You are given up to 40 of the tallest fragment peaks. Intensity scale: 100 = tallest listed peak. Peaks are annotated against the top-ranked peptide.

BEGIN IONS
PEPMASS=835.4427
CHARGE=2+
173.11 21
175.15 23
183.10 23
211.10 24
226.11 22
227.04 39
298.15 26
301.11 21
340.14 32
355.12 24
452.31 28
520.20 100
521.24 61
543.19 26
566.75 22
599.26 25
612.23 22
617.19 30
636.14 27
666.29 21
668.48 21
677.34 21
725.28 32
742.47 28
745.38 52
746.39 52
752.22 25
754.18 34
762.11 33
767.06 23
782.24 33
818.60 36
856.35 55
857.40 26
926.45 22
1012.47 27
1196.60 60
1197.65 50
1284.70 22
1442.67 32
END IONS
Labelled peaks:
520.20,y(4)
745.38,y(6) +PQ
1196.60,y(10)
599.26,y(10)++
183.10,b(2)-H2O
298.15,b(3)-H2O
666.29,b(7)-H2O
173.11,a(2)
543.19,a(6)
1197.65,y(10) isotope
Leading candidate: VTDASPLLQPQPEFK
Posterior probability: 0.60
Measured neutral mass: 1668.871 Da

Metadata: Sampled organism(s): Trichodesmium erythraeum IMS101. Sample details: strain: IMS101. The sample was digested using trypsin. Instrument | Orbitrap Fusion. Fragment tolerance: 0.5 m/z.